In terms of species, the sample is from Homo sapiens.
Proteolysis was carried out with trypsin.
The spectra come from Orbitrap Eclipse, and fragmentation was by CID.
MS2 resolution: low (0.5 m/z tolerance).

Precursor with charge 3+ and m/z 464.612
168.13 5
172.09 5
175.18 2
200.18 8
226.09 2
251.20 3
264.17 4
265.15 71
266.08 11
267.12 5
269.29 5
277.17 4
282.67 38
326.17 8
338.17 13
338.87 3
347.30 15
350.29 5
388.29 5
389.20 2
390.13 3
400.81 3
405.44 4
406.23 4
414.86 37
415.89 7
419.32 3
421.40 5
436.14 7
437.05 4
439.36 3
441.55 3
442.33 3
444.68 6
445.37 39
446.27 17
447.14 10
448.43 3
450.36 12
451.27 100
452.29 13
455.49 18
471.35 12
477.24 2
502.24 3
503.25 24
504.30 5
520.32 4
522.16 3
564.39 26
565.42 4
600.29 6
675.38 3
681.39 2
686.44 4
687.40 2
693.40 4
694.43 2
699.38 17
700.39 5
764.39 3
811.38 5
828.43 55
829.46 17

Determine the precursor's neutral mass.
1390.814 Da, which is the difference m/z − 1.00728 multiplied by 3.

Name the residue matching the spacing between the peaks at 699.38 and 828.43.
The difference is 129.05, which corresponds to glutamate (E), residue mass 129.04.

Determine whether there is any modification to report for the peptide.
Yes, report a TMTpro tag on K9.

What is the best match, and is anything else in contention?
FNQLPVELK(tmtpro), firm

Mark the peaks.
451.27 y1, 564.39 y2, 282.67 y2^2+, 693.40 y3, 347.30 y3^2+, 445.37 y5^2+, 390.13 b3, 503.25 b4, 600.29 b5, 699.38 b6, 828.43 b7, 414.86 b7^2+, 471.35 b8^2+, 675.38 y3-H2O, 681.39 b6-H2O, 452.29 y1 isotope, 504.30 b4 isotope, 565.42 y2 isotope, 694.43 y3 isotope, 700.39 b6 isotope, 829.46 b7 isotope

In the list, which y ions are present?
y1, y2, y3 and y5.

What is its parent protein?
Palmitoyl-protein thioesterase ABHD10, mitochondrial (ABHD10, Q9NUJ1), residues 186 to 194.

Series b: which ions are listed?
b3, b4, b5, b6, b7 and b8.